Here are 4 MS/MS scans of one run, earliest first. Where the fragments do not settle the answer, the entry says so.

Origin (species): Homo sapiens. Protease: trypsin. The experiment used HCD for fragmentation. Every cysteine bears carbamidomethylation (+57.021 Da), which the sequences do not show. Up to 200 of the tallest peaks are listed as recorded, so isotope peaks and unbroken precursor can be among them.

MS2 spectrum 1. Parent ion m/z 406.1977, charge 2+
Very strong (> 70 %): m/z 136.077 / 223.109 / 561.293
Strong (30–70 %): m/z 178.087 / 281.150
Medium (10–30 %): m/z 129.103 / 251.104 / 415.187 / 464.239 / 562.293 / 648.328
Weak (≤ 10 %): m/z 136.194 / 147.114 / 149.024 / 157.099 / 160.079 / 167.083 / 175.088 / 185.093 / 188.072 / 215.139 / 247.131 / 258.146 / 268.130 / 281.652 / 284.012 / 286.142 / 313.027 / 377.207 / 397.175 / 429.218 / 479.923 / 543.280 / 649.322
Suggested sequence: YSPSTEK (very strong, 99%)
Chemical formula: C35H54N8O14
Share of listed intensity explained: 79%
Order not shown by the fragments: T5-E6
Fragment matches: 129.103 y1-H2O, 136.077 Imm-Y, 147.114 y1, 157.099 internal-SP-CO, 167.083 internal-SP-H2O, 185.093 internal-SP, 223.109 a2, 251.104 b2, 258.146 y2-H2O, 268.130 internal-PST-H2O, 281.150 y5^2+, 281.652 y5^2+ isotope, 286.142 internal-PST, 377.207 y3, 415.187 internal-PSTE, 464.239 y4, 543.280 y5-H2O, 561.293 y5, 562.293 y5 isotope, 648.328 y6

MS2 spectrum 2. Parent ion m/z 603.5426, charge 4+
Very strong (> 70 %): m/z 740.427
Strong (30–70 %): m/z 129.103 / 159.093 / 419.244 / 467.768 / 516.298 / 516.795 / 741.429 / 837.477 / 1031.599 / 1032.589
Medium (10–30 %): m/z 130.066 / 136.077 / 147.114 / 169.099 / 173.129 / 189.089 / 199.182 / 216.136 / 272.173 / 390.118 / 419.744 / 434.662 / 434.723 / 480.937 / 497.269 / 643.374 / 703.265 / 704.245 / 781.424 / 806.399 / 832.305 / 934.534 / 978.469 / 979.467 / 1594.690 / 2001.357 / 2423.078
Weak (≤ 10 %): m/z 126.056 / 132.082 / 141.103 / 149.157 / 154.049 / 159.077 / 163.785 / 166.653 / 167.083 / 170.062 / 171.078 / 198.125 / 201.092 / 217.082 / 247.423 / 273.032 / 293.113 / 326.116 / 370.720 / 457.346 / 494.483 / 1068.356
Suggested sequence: QMM(+15.99)ENAEWESKPPPPGWRPK (weak, 50%) / QM(+15.99)MENAEWESKPPPPGWRPK (weak, 40%)
Localization is not certain.
Fragment matches (first sequence): 129.103 y1-H2O, 147.114 y1, 159.093 Imm-W, 189.089 internal-ES-CO, 198.125 internal-SK-H2O, 216.136 internal-SK, 217.082 internal-ES, 370.720 y6^2+, 390.118 b3-NH3, 419.244 y7^2+, 419.744 y7^2+ isotope, 467.768 y8^2+, 497.269 internal-PGWR, 516.298 y9^2+, 516.795 y9^2+ isotope, 643.374 y5, 703.265 b6-H2O, 704.245 b6-NH3, 740.427 y6, 741.429 y6 isotope, 781.424 y13^2+, 832.305 b7-H2O, 837.477 y7, 934.534 y8

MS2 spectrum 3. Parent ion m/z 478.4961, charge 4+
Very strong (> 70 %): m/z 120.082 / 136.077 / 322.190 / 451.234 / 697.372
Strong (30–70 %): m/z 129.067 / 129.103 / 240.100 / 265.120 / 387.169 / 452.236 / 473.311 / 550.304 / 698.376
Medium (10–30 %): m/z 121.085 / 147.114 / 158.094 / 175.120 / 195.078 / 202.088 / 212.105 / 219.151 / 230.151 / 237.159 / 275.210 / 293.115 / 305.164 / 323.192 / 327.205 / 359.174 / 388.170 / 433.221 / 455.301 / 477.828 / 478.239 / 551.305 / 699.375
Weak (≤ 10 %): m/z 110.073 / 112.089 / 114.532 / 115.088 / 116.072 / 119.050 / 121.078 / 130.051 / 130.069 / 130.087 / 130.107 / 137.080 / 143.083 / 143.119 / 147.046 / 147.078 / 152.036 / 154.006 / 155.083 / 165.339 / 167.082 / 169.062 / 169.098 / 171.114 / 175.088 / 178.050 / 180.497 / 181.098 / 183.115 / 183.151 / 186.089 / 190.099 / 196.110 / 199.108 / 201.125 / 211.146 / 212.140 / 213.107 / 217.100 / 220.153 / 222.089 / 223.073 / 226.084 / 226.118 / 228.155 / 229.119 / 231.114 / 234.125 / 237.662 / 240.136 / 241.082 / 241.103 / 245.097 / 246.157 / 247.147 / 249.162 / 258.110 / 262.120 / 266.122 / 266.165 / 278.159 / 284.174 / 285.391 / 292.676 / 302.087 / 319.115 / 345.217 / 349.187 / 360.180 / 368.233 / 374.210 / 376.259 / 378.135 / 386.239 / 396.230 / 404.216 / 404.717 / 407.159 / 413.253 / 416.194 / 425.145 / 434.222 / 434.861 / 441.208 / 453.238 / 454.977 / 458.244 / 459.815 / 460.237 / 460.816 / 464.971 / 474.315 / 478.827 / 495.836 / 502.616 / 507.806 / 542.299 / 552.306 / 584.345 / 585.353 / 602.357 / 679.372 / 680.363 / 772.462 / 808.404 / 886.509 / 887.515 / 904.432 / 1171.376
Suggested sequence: YENFDDIKNGLEPTKK (very strong, 99%)
Chemical formula: C85H131N21O29
Share of listed intensity explained: 29%
Order not shown by the fragments: Y1-E2, D5-I7, G10-L11
Fragment matches: 120.082 Imm-F, 121.085 Imm-F isotope, 129.103 y1-H2O, 130.087 y1-NH3, 136.077 Imm-Y, 137.080 Imm-Y isotope, 147.114 y1, 228.155 y4-H2O^2+, 237.159 y4^2+, 237.662 y4^2+ isotope, 265.120 a2, 266.122 a2 isotope, 275.210 y2, 292.676 y5-H2O^2+, 293.115 b2, 327.205 internal-PTK, 376.259 y3, 378.135 internal-FDD, 407.159 b3, 413.253 internal-IKNG, 455.301 y4-H2O, 473.311 y4, 474.315 y4 isotope, 507.806 y9^2+, 584.345 y5-H2O, 585.353 y5-H2O isotope, 602.357 y5, 679.372 y12^2+, 772.462 y7, 886.509 y8, 887.515 y8 isotope

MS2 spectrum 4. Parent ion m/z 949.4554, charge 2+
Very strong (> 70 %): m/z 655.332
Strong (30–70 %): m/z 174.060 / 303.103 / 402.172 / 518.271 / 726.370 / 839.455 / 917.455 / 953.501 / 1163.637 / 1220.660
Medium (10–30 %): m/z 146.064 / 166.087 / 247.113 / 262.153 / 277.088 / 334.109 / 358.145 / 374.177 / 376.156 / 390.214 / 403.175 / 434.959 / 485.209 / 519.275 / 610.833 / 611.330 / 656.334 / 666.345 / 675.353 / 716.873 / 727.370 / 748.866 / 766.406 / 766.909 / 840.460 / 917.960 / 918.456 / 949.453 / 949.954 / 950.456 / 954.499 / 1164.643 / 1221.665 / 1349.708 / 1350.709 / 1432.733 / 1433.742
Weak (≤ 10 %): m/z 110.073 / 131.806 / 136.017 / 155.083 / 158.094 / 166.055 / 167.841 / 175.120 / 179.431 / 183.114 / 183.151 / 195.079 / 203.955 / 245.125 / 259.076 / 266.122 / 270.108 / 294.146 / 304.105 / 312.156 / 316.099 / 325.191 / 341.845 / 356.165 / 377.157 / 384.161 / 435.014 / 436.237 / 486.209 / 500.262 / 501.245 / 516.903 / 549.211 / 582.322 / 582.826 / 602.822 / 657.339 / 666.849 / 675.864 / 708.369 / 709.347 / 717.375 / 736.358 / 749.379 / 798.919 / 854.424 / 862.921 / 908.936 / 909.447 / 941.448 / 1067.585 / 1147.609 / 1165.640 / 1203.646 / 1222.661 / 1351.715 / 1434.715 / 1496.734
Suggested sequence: (+42.01)-MEVM(+15.99)EGPLNLAHQQSR (very strong, 99%)
Chemical formula: C78H128N24O27S2
Share of listed intensity explained: 89%
Order not shown by the fragments: P7-L8
Fragment matches: 110.073 Imm-H, 146.064 a1, 155.083 internal-GP, 158.094 y1-NH3, 174.060 b1, 175.120 y1, 245.125 y2-NH3, 247.113 internal-VM(+15.99), 259.076 internal-M(+15.99)E-H2O, 262.153 y2, 277.088 internal-M(+15.99)E, 303.103 b2, 304.105 b2 isotope, 316.099 internal-M(+15.99)EG-H2O, 325.191 internal-PLN, 334.109 internal-M(+15.99)EG, 358.145 internal-EVM(+15.99)-H2O, 374.177 a3, 376.156 internal-EVM(+15.99), 377.157 internal-EVM(+15.99) isotope, 384.161 b3-H2O, 390.214 y3, 402.172 b3, 403.175 b3 isotope, 436.237 internal-NLAH, 485.209 b4-CH4SO, 486.209 b4-CH4SO isotope, 500.262 y4-H2O, 501.245 y4-NH3, 518.271 y4, 519.275 y4 isotope, 549.211 b4, 582.322 y10^2+, 582.826 y10^2+ isotope, 610.833 y11^2+, 611.330 y11^2+ isotope, 655.332 y5, 656.334 y5 isotope, 657.339 y5 2nd isotope, 666.345 y12-H2O^2+, 666.849 y12-H2O^2+ isotope, 675.353 y12^2+, 709.347 y6-NH3, 716.873 y13-CH4SO^2+, 717.375 y13-CH4SO^2+ isotope, 726.370 y6, 727.370 y6 isotope, 748.866 y13^2+, 839.455 y7, 840.460 y7 isotope, 854.424 y15-NH3^2+, 917.455 p-CH4SO^2+, 917.960 p-CH4SO^2+ isotope, 918.456 p-CH4SO^2+ 2nd isotope, 949.453 p^2+, 949.954 p^2+ isotope, 950.456 p^2+ 2nd isotope, 953.501 y8, 954.499 y8 isotope, 1163.637 y10, 1164.643 y10 isotope, 1165.640 y10 2nd isotope, 1220.660 y11, 1221.665 y11 isotope, 1222.661 y11 2nd isotope, 1349.708 y12, 1350.709 y12 isotope, 1351.715 y12 2nd isotope, 1432.733 y13-CH4SO, 1433.742 y13-CH4SO isotope, 1496.734 y13